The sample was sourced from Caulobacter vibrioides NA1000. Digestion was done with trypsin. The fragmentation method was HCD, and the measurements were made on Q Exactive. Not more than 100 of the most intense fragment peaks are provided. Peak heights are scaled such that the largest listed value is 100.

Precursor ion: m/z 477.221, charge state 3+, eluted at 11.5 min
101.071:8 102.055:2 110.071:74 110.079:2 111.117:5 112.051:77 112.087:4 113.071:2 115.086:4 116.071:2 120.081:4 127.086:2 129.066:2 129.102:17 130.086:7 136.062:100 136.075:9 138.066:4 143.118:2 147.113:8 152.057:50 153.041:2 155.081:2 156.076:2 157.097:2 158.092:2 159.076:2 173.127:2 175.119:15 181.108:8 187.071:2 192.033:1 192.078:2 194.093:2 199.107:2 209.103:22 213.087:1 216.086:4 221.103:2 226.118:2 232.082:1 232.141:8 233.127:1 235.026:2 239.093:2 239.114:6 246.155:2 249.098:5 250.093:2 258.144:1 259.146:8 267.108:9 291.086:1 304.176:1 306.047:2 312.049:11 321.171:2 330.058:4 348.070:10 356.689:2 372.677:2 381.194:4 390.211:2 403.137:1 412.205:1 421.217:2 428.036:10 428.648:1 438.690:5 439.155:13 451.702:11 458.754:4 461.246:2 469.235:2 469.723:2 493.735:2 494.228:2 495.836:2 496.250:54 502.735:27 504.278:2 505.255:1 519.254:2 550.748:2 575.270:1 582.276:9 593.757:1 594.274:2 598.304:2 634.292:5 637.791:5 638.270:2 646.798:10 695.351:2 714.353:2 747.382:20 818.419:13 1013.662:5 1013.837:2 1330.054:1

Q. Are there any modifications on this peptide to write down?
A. None to report.

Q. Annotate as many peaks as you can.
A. imm(E) = 102.055; imm(H) = 110.071; imm(R-NH3) = 112.087; imm(Y) = 136.075; y1-NH3 = 158.092; y1 = 175.119; y2 = 232.141; a2 = 239.114; b2-H2O = 249.098; y4++ = 259.146; b2 = 267.108; b4 = 439.155; y8++ = 496.250; y10++ = 582.276; y11-H2O++ = 637.791; y11++ = 646.798; y6-NH3 = 714.353

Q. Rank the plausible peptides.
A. HEGDPYVDREGR, secure, 99%